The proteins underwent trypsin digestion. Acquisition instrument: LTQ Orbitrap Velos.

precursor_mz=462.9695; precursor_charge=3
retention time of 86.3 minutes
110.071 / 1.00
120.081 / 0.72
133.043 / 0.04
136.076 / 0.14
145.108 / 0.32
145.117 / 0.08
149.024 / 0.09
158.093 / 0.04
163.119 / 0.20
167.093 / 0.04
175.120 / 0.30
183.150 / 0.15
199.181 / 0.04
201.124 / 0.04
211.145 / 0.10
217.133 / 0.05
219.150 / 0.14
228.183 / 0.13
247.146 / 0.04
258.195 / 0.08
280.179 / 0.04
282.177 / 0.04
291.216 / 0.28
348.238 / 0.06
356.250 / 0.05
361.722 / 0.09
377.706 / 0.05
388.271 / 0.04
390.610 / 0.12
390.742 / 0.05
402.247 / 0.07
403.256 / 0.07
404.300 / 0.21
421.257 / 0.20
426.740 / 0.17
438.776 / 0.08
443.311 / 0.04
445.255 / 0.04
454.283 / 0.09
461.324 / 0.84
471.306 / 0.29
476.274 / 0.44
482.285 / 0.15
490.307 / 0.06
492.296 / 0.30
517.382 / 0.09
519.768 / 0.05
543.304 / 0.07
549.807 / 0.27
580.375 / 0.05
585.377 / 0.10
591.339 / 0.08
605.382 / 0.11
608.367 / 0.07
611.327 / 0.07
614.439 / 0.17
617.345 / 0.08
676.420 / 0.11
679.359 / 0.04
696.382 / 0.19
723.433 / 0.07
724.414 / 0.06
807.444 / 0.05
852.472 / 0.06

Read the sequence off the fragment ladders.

The precursor's neutral mass is 1385.887 Da, given m/z 462.9695 and charge 3+.

We read the y series from the C-terminus, starting from water plus a proton (19.018):
y1 291.216: +272.198 = K(+144.10)
y2 404.300: +113.084 = L/I
y3 517.382: +113.082 = L/I
y4 614.439: +97.057 = P
Whole peptide (MH+) minus the last y ion: 772.45 = a gap, left open

b ions read from the N-terminal end; the starting point is a proton (1.007):
b2 421.257: +420.250 = a gap that may be L/I + Y, after taking off the terminal +144.10 (this step gives no order)
b3 492.296: +71.039 = A
b4 605.382: +113.086 = L/I
b5 676.420: +71.038 = A

The complement of y 614.439 lies 97.04 from b 676.420: P

Together the steps give <gap 420.250>ALAPPLLK[iTRAQ4plex], with each open stretch written as its mass. Read L as L or I.

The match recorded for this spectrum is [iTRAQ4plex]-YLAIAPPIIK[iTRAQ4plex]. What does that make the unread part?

420.250: [iTRAQ4plex]-YL, 420.249 by calculation
The whole peptide comes to 1385.889 Da, against 1385.887 measured.

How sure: near certain, 99%
Fragment assignments:
immonium Y: 136.08
a1: 280.18
y1: 291.22
y5^2: 356.25
y2: 404.30
b2: 421.26
b3: 492.30
y3: 517.38
b4: 605.38
y4: 614.44
b5: 676.42